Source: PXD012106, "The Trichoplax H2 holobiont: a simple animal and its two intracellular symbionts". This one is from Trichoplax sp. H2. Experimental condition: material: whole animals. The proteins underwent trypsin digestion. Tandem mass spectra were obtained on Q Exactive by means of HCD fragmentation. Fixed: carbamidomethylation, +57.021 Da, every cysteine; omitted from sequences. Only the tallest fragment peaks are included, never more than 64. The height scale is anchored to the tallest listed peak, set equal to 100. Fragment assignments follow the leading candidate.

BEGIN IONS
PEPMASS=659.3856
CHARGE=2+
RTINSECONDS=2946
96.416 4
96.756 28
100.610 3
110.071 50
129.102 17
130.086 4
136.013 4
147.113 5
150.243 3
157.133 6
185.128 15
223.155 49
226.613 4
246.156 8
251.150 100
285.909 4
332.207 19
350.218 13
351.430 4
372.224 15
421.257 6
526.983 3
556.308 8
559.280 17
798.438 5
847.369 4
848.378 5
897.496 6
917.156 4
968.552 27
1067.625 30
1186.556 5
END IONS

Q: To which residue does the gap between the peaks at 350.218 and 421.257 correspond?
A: Measured gap 71.039 versus residue mass 71.037: a match to alanine (A).

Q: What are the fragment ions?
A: y1 (147.113), y4 (372.224), y6 (556.308), y8 (798.438), y10 (968.552), y11 (1067.625), b2 (251.150), b3 (350.218), b4 (421.257), y1-H2O (129.102), y1-NH3 (130.086), b3-H2O (332.207), a2 (223.155), immonium H (110.071)

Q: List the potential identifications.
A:
1) HLVAVNKPSPGAK (prob. 99%)